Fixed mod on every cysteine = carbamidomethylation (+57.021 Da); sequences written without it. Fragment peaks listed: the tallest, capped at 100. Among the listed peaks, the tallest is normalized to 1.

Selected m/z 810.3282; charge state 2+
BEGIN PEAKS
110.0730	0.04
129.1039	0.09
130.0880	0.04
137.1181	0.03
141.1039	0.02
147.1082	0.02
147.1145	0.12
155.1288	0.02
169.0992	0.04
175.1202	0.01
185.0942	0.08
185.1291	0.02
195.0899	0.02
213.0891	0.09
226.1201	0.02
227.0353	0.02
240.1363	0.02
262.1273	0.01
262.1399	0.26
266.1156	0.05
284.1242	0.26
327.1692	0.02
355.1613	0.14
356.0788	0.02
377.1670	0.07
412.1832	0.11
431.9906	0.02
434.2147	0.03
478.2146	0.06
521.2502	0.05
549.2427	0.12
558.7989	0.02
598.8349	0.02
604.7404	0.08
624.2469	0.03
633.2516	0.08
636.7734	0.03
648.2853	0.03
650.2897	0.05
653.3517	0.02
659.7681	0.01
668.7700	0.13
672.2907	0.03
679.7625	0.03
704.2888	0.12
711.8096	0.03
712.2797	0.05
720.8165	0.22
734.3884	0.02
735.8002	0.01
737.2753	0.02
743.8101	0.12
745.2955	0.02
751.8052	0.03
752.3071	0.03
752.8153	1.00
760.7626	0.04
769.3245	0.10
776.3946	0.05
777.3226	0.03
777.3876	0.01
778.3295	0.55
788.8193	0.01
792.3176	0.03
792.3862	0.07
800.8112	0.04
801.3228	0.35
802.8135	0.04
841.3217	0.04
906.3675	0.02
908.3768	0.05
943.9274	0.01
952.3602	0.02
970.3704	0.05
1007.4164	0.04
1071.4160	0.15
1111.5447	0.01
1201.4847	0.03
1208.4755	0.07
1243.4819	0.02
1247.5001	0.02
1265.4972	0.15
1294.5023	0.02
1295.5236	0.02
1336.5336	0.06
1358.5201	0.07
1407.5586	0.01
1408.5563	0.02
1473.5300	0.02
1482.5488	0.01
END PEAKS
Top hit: DPAAGHTEESM[+15.9949]TDDK
Assignment confidence: 0.99
Mods: oxidation on M11
Calculated mass: 1618.6417 Da
Precursor error: +0.1 ppm
Backbone bonds with an ion: 13 of 14
Precursor neutral mass: 1618.642 Da
Order not shown by the fragments: S10-M11
Ion assignments:
110.0730 → H immonium
129.1039 → y_1-18
130.0880 → y_1-17
141.1039 → PA-28 internal
147.1145 → y_1
169.0992 → PA internal
185.0942 → a_2
195.0899 → GH internal
213.0891 → b_2
240.1363 → PAA internal
262.1399 → y_2
266.1156 → b_3-18
284.1242 → b_3
327.1692 → a_4
355.1613 → b_4
377.1670 → y_3
412.1832 → b_5
434.2147 → PAAGH internal
478.2146 → y_4
521.2502 → a_6
549.2427 → b_6
604.7404 → y_10(2+)
624.2469 → y_11-18(2+)
633.2516 → y_11(2+)
636.7734 → y_12-64(2+)
648.2853 → y_6-64
650.2897 → b_7
659.7681 → y_12-18(2+)
668.7700 → y_12(2+)
672.2907 → y_13-64(2+)
679.7625 → b_13(2+)
704.2888 → y_13(2+)
712.2797 → y_6
720.8165 → y_14-64(2+)
737.2753 → b_14(2+)
743.8101 → y_14-18(2+)
752.8153 → y_14(2+)
777.3226 → y_7-64
778.3295 → prec-64(2+)
801.3228 → prec-18(2+)
841.3217 → y_7
906.3675 → y_8-64
908.3768 → b_9
952.3602 → y_8-18
970.3704 → y_8
1007.4164 → y_9-64
1071.4160 → y_9
1208.4755 → y_10
1243.4819 → b_12
1265.4972 → y_11
1336.5336 → y_12
1358.5201 → b_13
1407.5586 → y_13

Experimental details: Organism of origin: Homo sapiens. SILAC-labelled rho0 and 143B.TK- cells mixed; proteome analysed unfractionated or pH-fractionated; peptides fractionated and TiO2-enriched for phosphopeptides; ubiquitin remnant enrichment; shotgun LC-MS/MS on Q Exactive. The sample: material: cells; strain: 143B.TK- and its rho0 derivative (mixed); method: SILAC labelling, Q Exactive; silac mix: rho0 cells versus parental 143B.TK- cells. The protease here was trypsin. Ion dissociation was performed by HCD.